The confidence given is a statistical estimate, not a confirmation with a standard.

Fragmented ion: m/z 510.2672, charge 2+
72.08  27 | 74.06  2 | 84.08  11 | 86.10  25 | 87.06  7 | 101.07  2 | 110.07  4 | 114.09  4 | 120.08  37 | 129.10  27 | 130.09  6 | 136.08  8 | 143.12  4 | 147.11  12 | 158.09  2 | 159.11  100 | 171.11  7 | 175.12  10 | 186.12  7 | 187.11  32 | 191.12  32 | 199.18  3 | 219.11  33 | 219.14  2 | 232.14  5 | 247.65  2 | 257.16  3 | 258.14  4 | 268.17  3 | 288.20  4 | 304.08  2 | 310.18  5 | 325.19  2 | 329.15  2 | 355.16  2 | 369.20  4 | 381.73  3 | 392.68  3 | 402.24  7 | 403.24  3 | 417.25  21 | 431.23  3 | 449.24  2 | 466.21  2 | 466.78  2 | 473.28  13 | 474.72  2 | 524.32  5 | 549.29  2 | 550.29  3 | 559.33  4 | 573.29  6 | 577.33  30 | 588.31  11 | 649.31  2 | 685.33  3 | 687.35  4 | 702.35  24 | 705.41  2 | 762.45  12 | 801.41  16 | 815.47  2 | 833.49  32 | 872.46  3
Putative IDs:
* FAVNDAGAVR - 99%
Monoisotopic mass: 1018.5196 Da; Precursor error: +0.2 ppm; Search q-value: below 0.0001; Neutral mass: 1018.520 Da; Order not fixed by the main ion series: G7-V9
Fragment assignments:
imm. F	120.08
b2	219.11
a2	191.12
imm. V	72.08
y7	702.35
y5	473.28
y6	588.31
y1	175.12
y4	402.24
imm. N	87.06
y9	872.46
y2-NH3	257.16
y7-NH3	685.33
y1-NH3	158.09

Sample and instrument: Sample source (organism): Maribacter sp. MAR_2009_72. Conditions of this sample: strain: MAR_2009_72 (DSM 29384); material: cells; medium: HaHa_100V with 0.3 g/L casamino acids; treatment: galactose; dose: 2 g/L; time: harvest at OD600 0.25. The peptides result from digestion with trypsin. Data were collected with HCD fragmentation on Q Exactive HF.